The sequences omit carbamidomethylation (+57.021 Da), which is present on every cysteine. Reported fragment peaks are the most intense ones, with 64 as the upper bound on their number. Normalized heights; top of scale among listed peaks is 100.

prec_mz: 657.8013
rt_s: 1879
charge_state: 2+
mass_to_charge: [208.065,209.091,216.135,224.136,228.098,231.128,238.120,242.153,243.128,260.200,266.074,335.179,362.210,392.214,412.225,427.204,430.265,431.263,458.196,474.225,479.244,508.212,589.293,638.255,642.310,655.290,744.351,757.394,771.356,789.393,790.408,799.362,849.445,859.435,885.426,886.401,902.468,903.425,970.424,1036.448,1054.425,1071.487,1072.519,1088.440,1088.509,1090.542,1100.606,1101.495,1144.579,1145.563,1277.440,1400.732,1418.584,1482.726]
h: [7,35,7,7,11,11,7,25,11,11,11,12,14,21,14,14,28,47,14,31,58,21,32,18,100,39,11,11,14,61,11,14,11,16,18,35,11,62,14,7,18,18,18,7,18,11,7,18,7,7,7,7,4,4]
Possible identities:
#1 EPGQNFYSGSTK, near certain
Elemental formula: C57H83N15O21
Precursor mass error: -0.6 ppm
Explained intensity: 48%
From protein: F5/8 type C domain-containing protein (GSONMT00034959001, A0A060ZS16)
Protein positions: 224-235
Protein's organism: Oncorhynchus mykiss
Observed mass: 1313.588 Da
Fragment ions: y6 at 642.310, y8 at 903.425, y7 at 789.393, y5 at 479.244, b6-H2O at 655.290, y8-NH3 at 886.401, b2-H2O at 209.091, y4 at 392.214, b5-H2O at 508.212, y10 at 1088.509, y8-H2O at 885.426, y10-NH3 at 1071.487, y7-H2O at 771.356

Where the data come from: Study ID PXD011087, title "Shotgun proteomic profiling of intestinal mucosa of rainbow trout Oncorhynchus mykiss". The sample material stems from Oncorhynchus mykiss. Conditions of this sample: material: posterior intestinal mucosa; treatment: Yersinia ruckeri biotype 1 (CSF007-82) bath exposure; time: 3 days post exposure; extract: FASP tryptic digest. The protease used was trypsin. Data were collected on TripleTOF 5600.